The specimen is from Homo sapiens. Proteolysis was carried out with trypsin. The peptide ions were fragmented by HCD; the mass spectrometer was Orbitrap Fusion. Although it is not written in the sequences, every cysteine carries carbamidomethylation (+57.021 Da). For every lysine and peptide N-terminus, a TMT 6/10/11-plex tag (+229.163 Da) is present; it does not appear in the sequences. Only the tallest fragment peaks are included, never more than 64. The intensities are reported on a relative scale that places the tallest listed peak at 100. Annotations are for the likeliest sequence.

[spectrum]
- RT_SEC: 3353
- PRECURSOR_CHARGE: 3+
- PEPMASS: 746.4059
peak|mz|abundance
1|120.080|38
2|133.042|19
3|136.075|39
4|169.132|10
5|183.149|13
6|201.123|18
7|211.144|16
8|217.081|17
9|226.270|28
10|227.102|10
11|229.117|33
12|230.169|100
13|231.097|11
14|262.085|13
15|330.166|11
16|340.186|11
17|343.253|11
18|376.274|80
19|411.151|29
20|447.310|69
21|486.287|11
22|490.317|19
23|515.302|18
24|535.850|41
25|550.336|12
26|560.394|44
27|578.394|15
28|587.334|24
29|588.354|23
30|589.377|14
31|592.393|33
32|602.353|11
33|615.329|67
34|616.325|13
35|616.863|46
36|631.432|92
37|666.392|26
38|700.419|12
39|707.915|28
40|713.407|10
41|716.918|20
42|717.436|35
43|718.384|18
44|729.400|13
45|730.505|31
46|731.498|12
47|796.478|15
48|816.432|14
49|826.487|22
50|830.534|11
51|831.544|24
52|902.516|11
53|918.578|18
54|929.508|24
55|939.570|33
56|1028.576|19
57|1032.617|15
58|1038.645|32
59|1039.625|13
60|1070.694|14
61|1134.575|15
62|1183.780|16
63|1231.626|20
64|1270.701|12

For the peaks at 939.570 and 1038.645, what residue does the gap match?
The gap amounts to 99.075; the matching residue is valine (V) at residue mass 99.068.

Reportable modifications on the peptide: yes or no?
None.

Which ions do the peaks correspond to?
b3 +DLG = 515.302; b5 +PT = 713.407; b6 +L = 826.487; b7 +L = 939.570; b8 +V = 1038.645; b9²⁺ +H = 588.354; b10²⁺ +G = 616.863; b11²⁺ +V = 666.392; b12²⁺ +T = 716.918; y2-H2O = 229.117; y3-H2O = 330.166; b12-H2O²⁺ = 707.915; imm(C(cam)) = 133.042; intact tag = 230.169

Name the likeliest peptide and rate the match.
  DLGPTLLVHGVTPVTCTDL - 98%

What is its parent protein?
Solute carrier family 12 member 9 (SLC12A9, Q9BXP2), residues 896 to 914.

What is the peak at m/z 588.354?
m/z 588.354 is b9²⁺: the first 9 residues (DLGPTLLVH), charge 2+.